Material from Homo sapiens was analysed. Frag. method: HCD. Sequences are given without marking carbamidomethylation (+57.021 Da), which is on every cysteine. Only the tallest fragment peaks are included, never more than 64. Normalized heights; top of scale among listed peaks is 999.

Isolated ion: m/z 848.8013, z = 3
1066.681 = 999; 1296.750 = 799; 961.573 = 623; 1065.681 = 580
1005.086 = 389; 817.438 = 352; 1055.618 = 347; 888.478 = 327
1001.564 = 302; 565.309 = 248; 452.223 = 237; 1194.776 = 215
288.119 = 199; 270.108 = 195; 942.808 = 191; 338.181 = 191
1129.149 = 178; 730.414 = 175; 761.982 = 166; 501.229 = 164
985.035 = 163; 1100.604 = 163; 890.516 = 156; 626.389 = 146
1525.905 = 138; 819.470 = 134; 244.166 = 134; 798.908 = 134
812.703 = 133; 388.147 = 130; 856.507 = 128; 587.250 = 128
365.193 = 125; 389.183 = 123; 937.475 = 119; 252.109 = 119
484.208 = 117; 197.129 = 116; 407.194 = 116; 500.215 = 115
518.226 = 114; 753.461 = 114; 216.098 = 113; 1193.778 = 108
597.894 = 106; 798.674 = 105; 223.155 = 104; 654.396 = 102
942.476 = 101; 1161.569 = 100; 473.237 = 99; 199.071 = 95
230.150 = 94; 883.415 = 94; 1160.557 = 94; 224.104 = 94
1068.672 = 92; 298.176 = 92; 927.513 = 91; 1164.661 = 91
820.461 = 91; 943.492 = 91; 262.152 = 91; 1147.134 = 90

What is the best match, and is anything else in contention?
ESAFTSPISVTKPVVLASGAALSSPK
How sure: 99%

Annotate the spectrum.
- y14, 1296.75
- y20++, 961.57
- y21++, 1005.09
- y9, 817.44
- y22++, 1055.62
- y10, 888.48
- y11, 1001.56
- b3, 288.12
- b3-H2O, 270.11
- y23++, 1129.15
- y8, 730.41
- internal-PISVTK, 626.39
- y16, 1525.91
- y2, 244.17
- y18++, 856.51
- internal-PV, 197.13
- internal-SAFT, 407.19
- b5-H2O, 518.23
- internal-ASG, 216.10
- b2-H2O, 199.07
- internal-TK, 230.15
- internal-SPI, 298.18
- b19-H2O++, 927.51
- y24++, 1164.66
- b16-NH3++, 820.46

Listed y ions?
y2, y8, y9, y10, y11, y14, y16, y18, y20, y21, y22, y23 and y24.

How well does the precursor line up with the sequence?
The theoretical m/z is 848.8022, which gives an error of -1.0 ppm.